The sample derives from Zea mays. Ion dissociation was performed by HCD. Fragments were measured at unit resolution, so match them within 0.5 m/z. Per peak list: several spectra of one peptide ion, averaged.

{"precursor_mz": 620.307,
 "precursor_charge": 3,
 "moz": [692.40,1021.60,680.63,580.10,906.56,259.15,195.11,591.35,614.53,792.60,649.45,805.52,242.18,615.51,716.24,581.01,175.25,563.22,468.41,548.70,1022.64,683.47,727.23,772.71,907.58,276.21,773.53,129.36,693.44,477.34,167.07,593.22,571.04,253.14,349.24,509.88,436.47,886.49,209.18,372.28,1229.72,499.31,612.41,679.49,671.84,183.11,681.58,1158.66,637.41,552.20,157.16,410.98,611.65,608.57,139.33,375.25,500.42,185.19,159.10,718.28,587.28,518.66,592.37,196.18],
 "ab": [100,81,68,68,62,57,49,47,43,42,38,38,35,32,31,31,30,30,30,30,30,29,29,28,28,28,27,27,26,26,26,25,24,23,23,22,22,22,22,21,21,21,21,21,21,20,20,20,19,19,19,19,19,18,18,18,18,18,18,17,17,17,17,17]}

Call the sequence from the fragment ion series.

Precursor record: m/z 620.307 | charge 3+ | neutral mass 1857.899 Da.

y ladder from the C-terminus, baseline water + proton = 19.018:
y1 175.25: +156.23 = R
y3 349.24: +173.99 = a gap consistent with A + C, or S + S
y4 477.34: +128.10 = K/Q
y5 591.35: +114.01 = N
y6 692.40: +101.05 = T
y7 805.52: +113.12 = L/I
y8 906.56: +101.04 = T
y9 1021.60: +115.04 = D
y10 1158.66: +137.06 = H
y11 1229.72: +71.06 = A
Intact peptide (MH+) less the final y ion: 629.19 = unidentified residues

These steps get as far as <629.19>AHDTLTN(K/Q)<173.99>R, leaving the gaps open. L stands for leucine or isoleucine, which have the same mass.

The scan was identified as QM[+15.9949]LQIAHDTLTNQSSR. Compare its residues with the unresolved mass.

- QM[+15.9949]LQI: calculated 629.321, observed 629.19
- SS: calculated 174.064, observed 173.99
The peptide's calculated mass is 1857.900 Da.

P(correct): 99%
Fragment matches:
m/z 692.40: y6+
m/z 1021.60: y9+
m/z 580.10: y10++
m/z 906.56: y8+
m/z 259.15: b2-NH3+ or b4++
m/z 591.35: y5+
m/z 614.53: parent-H2O+++
m/z 792.60: y14++
m/z 805.52: y7+
m/z 175.25: y1+
m/z 468.41: b8-H2O++
m/z 1022.64: y9+ isotope
m/z 907.58: y8+ isotope
m/z 276.21: b2+
m/z 693.44: y6+ isotope
m/z 477.34: y4+
m/z 571.04: y10-H2O++
m/z 349.24: y3+
m/z 372.28: b3-NH3+
m/z 1229.72: y11+
m/z 499.31: b4-H2O+
m/z 612.41: b5-H2O+
m/z 671.84: y12++
m/z 1158.66: y10+
m/z 157.16: y1-H2O+
m/z 410.98: y11+++ or b7-H2O++
m/z 592.37: y5+ isotope